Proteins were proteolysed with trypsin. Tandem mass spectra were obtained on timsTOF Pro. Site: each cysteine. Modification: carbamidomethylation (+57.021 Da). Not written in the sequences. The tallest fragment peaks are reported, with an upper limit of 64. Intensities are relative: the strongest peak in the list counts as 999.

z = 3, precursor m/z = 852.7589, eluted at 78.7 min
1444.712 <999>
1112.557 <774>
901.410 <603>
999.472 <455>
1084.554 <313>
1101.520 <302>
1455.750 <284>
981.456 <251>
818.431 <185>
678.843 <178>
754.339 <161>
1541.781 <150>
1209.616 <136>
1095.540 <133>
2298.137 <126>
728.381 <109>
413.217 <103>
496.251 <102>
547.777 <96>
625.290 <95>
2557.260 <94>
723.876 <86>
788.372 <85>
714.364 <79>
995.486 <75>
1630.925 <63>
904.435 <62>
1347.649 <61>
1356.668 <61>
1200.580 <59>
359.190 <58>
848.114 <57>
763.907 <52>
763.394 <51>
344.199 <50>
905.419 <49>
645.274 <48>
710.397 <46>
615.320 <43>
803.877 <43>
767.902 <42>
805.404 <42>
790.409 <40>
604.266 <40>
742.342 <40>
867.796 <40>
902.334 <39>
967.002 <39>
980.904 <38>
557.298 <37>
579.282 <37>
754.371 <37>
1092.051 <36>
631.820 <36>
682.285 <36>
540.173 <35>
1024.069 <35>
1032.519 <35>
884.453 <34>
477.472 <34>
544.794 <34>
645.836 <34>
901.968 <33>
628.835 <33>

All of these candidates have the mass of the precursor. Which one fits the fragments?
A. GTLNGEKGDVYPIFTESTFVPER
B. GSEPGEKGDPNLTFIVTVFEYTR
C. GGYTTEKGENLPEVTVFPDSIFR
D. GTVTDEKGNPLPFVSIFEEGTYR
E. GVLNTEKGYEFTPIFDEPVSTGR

It's D: GTVTDEKGNPLPFVSIFEEGTYR. b and y ions matched to peaks: 0 for A, 1 for B, 0 for C, 18 for D and 2 for E.

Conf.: high, 95%
Fragment annotation: y4 (496.25), y5 (625.29), y6 (754.34), y7 (901.41), y9 (1101.52), y10 (1200.58), y11 (1347.65), y12 (1444.71), b4 (359.19), b8 (788.37), b10 (999.47), b11 (1112.56), b12 (1209.62), b13 (1356.67), b13(2+) (678.84), b14 (1455.75), b14(2+) (728.38), b17(2+) (901.97), b10-H2O (981.46), b11-NH3 (1095.54), b11-H2O(2+) (547.78), b15-NH3(2+) (763.39), internal PFV (344.20)